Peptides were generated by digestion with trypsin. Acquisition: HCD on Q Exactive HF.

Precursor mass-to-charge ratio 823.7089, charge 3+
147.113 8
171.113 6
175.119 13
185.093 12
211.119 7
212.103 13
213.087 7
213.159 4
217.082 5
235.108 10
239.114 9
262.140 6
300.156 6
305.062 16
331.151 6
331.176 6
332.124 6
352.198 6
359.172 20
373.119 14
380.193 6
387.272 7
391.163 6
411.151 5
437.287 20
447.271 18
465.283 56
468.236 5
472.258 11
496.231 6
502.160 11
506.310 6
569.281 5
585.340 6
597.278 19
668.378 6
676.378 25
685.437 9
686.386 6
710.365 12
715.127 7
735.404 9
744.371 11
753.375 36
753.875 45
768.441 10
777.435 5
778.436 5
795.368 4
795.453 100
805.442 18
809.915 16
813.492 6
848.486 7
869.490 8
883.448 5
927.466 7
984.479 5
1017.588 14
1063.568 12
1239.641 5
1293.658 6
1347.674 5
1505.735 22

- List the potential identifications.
  DPC(+57.02)EDSFLPDTEGHTYVAFIR, secure, 99%

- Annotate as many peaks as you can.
  175.12: y1
185.09: a2
213.09: b2
373.12: b3
502.16: b4
506.31: y4
744.37: y13-H2O^2
753.38: y13^2
753.88: y13^2 13C
768.44: y6
809.92: y14^2
869.49: y7
883.45: y15^2
984.48: y17^2
1063.57: y9
1293.66: y11
1505.74: y13

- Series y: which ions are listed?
  y1, y4, y6, y7, y9, y11, y13, y14, y15 and y17.

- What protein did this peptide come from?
  Protein O-linked-mannose beta-1,2-N-acetylglucosaminyltransferase 1 (Pomgnt1, Q91X88), residues 560 to 580.

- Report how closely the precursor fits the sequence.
  The mass error is +3.8 ppm, as the calculated m/z is 823.7058.